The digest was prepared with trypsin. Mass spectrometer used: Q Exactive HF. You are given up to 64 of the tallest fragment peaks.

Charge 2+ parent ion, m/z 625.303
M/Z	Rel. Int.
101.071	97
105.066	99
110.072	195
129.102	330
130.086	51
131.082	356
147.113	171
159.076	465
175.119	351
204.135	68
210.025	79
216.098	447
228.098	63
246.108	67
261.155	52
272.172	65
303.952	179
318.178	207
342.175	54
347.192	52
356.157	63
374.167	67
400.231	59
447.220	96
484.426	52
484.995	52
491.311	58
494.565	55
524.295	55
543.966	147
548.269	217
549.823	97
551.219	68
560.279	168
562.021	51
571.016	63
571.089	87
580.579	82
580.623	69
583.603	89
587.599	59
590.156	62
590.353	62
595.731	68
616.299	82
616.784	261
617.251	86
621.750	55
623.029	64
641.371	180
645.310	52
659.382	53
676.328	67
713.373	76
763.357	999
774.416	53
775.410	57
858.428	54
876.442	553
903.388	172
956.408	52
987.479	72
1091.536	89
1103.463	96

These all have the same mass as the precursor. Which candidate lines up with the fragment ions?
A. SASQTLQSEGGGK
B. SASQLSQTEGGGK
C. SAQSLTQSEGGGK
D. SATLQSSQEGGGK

The peptide is SASQLSQTEGGGK (B). A count of matched b and y ions gives 10 for A, 13 for B, 10 for C and 7 for D.

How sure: very high
Assigned peaks: 101.071 immonium Q | 129.102 y1-H2O | 130.086 y1-NH3 | 131.082 a2 | 147.113 y1 | 159.076 b2 | 204.135 y2 | 216.098 internal-SQ | 228.098 b3-H2O | 246.108 b3 | 261.155 y3 | 318.178 y4 | 356.157 b4-H2O | 374.167 b4 | 447.220 y5 | 548.269 y6 | 616.299 precursor-H2O²⁺ | 676.328 y7 | 763.357 y8 | 858.428 y9-H2O | 876.442 y9 | 987.479 y10-NH3 | 1091.536 y11